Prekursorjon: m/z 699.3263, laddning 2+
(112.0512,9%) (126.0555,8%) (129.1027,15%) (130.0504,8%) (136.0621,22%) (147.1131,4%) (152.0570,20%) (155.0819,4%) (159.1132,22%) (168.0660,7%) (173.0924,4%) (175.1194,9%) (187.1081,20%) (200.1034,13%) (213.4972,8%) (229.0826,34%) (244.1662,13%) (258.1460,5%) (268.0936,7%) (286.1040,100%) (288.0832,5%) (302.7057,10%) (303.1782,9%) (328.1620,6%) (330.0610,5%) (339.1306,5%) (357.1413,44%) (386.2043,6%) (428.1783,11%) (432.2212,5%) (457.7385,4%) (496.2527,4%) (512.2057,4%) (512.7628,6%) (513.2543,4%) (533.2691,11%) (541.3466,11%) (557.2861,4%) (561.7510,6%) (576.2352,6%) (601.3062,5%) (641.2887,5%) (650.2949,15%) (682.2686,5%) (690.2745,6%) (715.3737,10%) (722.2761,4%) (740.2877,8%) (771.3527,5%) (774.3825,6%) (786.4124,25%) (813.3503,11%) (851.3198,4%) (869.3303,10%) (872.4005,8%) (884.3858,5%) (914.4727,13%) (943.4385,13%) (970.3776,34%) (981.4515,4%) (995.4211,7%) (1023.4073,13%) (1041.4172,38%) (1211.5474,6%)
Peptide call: SVAQQAS(ph)LTEQR [0.98]
PTMs: phosphorylation on S7 | Formula: C53H93N18O24P | Calculated monoisotopic mass: 1396.6348 Da | Precursor mass error: +2.3 ppm | Matched intensity: 25% | Bond coverage: 9 of 11 | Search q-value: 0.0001 | From protein: Rap1 GTPase-GDP dissociation stimulator 1 (RAP1GDS1, P52306) | Protein positions: 591-602 | Protein's organism: Homo sapiens | Order not shown by the fragments: S1-V2, S7-L8
Fragment ions: 159.1132 a2 | 175.1194 y1 | 187.1081 b2 | 258.1460 b3 | 303.1782 y2 | 328.1620 internal AQQ | 386.2043 b4 | 432.2212 y3 | 457.7385 y8-98^2+ | 496.2527 b5-18 | 533.2691 y4 | 557.2861 y10-98^2+ | 561.7510 y9-18^2+ | 715.3737 y6-98 | 786.4124 y7-98 | 813.3503 y6 | 884.3858 y7 | 914.4727 y8-98 | 995.4211 y8-17 | 1211.5474 y10

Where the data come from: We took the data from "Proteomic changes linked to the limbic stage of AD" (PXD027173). The sample was taken from Homo sapiens. The sample: material: brain tissue, hippocampal formation; clinical group: Alzheimer's disease (Braak stage III-IV); extract: Fe(III)-IMAC phosphopeptide enrichment. The proteins underwent trypsin digestion. Which instrument and fragmentation? Q Exactive HF and HCD.